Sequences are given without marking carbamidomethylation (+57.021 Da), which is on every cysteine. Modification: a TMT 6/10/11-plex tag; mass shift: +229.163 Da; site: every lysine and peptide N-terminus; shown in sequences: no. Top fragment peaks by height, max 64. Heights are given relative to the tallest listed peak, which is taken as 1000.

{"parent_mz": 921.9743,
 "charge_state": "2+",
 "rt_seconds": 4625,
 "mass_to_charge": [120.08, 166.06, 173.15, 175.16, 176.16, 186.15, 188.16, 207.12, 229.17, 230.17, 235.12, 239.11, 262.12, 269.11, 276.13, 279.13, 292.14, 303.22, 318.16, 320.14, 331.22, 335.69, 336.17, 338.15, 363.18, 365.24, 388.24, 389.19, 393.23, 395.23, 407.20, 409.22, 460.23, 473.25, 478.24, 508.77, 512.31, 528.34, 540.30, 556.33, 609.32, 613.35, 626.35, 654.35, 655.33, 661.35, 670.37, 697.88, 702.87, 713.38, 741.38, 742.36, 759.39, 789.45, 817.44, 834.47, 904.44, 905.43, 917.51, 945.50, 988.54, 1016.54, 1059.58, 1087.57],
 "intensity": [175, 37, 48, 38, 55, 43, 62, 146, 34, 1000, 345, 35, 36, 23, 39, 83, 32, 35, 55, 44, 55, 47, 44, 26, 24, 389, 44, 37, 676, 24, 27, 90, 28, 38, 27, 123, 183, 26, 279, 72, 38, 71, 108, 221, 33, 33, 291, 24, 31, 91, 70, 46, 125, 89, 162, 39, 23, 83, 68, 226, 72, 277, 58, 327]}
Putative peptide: TGPAGGFQAAPHTAAPY (prob. 99%)
Formula: C81[13C]4H124N21[15N]O24
Calculated mass: 1841.9263 Da
Species: Mus musculus
Precursor neutral mass: 1841.934 Da
Peptide ends: one end was not made by the enzyme
Residues whose order the peaks leave open: P3-A4, P11-H12, T13-A15, P16-Y17
Matched peaks: 230.17 (whole tag) | 1087.57 (b10+) | 670.37 (b6+) | 1016.54 (b9+) | 945.50 (b8+) | 120.08 (immonium F) | 817.44 (b7+) | 789.45 (a7+) | 279.13 (y2+) | 988.54 (a9+) | 556.33 (b4+) | 613.35 (b5+) | 917.51 (a8+) | 1059.58 (a10+) | 318.16 (internal PHT-H2O) | 331.22 (b1+) | 388.24 (b2+) | 336.17 (internal PHT) | 262.12 (internal GGF) | 303.22 (a1+) | 661.35 (b12++) | 702.87 (b13-H2O++) | 478.24 (internal PHTAA) | 407.20 (internal APHT) | 528.34 (a4+)

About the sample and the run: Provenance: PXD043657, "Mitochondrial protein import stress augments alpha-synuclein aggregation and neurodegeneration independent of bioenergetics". The biological source of the sample is Mus musculus. The sample: material: spinal cord, Triton X-100 insoluble fraction; extract: 0.5% Triton X-100 insoluble fraction. Digestion was done with trypsin. Data were collected on Orbitrap Fusion Lumos.